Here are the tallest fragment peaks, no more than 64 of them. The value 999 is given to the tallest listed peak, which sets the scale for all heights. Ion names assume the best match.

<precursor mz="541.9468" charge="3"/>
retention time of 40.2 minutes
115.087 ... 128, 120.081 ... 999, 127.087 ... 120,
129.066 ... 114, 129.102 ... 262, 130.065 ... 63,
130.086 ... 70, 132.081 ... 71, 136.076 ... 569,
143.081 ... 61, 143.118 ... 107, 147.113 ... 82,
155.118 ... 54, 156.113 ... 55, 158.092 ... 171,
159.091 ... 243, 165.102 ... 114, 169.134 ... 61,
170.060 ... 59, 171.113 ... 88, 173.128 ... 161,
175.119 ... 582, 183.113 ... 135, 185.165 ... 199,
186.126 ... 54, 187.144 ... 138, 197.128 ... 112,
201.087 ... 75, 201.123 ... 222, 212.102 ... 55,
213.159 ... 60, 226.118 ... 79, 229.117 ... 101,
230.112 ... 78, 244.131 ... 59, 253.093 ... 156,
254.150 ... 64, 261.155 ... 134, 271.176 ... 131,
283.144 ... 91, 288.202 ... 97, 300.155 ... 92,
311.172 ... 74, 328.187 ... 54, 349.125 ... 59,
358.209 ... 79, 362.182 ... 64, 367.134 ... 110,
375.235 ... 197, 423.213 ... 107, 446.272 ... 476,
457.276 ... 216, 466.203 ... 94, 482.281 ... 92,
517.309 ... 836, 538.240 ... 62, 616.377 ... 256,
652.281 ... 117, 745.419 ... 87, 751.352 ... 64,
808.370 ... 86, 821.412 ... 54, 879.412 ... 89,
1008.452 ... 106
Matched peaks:
175.119  y1+ +R
288.202  y2+ +L
375.235  y3+ +S
446.272  y4+ +A
517.309  y5+ +A
616.377  y6+ +V
745.419  y7+ +E
423.213  b3+ +WVH
538.240  b4+ +D
652.281  b5+ +N
751.352  b6+ +V
808.370  b7+ +G
879.412  b8+ +A
1008.452  b9+ +E
158.092  y1-NH3+
271.176  y2-NH3+
358.209  y3-NH3+
212.102  AAS-H2O internal
230.112  AAS internal
300.155  AEV internal
367.134  HDN internal
466.203  VHDN internal
159.091  immonium W
Candidates:
* WVHDNVGAEVAASLR, 99%
Chemical formula: C71H110N22O22 | Precursor error: +1.3 ppm | Share of listed intensity explained: 43% | Bond coverage: 12 of 14 | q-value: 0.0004 | Observed mass: 1622.819 Da | Order not shown by the fragments: W1-H3

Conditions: Digestion was done with trypsin. The spectra were recorded with HCD fragmentation.